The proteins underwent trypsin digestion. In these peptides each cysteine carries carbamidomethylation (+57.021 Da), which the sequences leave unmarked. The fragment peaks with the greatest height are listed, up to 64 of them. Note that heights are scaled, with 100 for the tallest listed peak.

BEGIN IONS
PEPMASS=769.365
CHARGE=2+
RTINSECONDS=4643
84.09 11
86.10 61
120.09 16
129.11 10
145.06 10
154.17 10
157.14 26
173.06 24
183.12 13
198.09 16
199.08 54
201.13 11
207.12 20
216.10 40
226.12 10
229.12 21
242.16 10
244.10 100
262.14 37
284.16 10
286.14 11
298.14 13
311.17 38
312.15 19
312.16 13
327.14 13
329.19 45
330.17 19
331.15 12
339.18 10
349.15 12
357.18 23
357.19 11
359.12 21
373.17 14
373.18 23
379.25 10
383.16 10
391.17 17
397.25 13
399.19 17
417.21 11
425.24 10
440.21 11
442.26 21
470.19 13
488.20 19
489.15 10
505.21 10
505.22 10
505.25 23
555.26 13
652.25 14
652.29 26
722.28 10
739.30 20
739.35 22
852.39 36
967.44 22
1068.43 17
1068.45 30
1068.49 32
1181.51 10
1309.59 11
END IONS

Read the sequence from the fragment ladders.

The precursor ion at m/z 769.365 carries charge 2+, so its neutral mass is 1536.715 Da.

y series | from C-terminus | start H2O + H+ (19.018):
y2 262.14: +243.12 = possibly D + K, or R + S
y3 391.17: +129.03 = E
y4 505.22: +114.05 = N
y5 652.29: +147.07 = F
y6 739.30: +87.01 = S
y7 852.39: +113.09 = L/I
y8 967.44: +115.05 = D
y9 1068.49: +101.05 = T
End of the y ladder to MH+: 469.23 = a gap (residues unknown)

From the N-terminus, the b series, with one proton (1.007) as its origin:
b2 229.12: +228.11 = possibly D + L/I, or E + V, or M + P
b3 286.14: +57.02 = G
b4 357.18: +71.04 = A

Given the precursor mass, the b ion at 357.18 and the y ion at 1068.49 break bonds that are 113.06 apart: L/I

Result: [228.11]GALTDLSFNE[243.12], incomplete where a mass is shown. L is written for L/I.

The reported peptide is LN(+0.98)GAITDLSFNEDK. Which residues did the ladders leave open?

Gap 228.11 -> LN(+0.98) (228.111)
Gap 243.12 -> DK (243.122)
The whole peptide comes to 1536.731 Da, against 1536.715 measured.

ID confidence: almost certain, 98%
Assignments:
262.14,y2
391.17,y3
505.22,y4
652.29,y5
739.30,y6
852.39,y7
967.44,y8
1068.49,y9
1309.59,y12
229.12,b2
286.14,b3
357.18,b4
373.17,y3-H2O
488.20,y4-NH3
722.28,y6-NH3
201.13,a2
349.15,internal SFN